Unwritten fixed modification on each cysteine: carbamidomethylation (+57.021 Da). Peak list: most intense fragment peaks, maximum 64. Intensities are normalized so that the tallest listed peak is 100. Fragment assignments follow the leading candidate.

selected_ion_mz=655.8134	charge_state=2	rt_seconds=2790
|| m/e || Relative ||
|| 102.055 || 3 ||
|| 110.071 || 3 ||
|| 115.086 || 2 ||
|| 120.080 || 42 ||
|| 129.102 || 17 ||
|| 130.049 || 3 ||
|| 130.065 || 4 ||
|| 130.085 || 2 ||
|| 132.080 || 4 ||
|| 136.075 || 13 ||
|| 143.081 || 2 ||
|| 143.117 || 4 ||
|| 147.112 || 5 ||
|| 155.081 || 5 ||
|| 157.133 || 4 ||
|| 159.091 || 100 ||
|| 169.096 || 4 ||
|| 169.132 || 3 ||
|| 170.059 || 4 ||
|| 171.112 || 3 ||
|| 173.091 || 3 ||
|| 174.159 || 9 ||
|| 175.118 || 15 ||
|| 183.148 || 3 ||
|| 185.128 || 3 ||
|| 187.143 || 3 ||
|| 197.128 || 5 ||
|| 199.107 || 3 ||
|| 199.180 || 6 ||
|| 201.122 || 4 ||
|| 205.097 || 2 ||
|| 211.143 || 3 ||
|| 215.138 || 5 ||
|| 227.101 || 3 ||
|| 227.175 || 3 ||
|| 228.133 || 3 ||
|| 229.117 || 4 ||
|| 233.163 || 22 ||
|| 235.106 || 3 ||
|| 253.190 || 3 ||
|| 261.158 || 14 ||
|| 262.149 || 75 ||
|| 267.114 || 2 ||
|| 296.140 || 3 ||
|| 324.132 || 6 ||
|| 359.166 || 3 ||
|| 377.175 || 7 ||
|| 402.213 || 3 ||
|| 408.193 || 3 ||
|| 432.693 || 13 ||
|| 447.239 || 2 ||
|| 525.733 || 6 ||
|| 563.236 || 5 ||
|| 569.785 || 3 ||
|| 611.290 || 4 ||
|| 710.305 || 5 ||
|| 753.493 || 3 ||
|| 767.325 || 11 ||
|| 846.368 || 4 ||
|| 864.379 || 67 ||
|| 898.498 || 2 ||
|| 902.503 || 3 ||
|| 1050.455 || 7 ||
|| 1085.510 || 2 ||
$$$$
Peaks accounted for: y1 +R 175.118; y2 +S 262.149; y3 +N(+0.98) 377.175; y5 +GE 563.236; y6 +F 710.305; y7 +G 767.325; y8 +P 864.379; y8++ 432.693; y9 +W 1050.455; y9++ 525.733; b2 +FL 261.158; b3 +W 447.239; y3-H2O 359.166; y8-H2O 846.368; a2 233.163; int PG 155.081; int GF 205.097; imm. E 102.055; imm. F 120.080; imm. W 159.091
Proposed peptide: FLWPGFGEN(+0.98)SR, 0.99
Formula: C62H83N15O17 | Calculated mass: 1309.6091 Da | Error: +2.4 ppm | Intensity explained: 70% | Bond coverage: 8 of 10 | Protein: Phosphoenolpyruvate carboxykinase, cytosolic [GTP] (PCK1, P35558) | Protein positions: 525-535

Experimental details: The sample material stems from Homo sapiens. Sample conditions: material: ancient dental calculus. Peptides were produced with trypsin as the protease.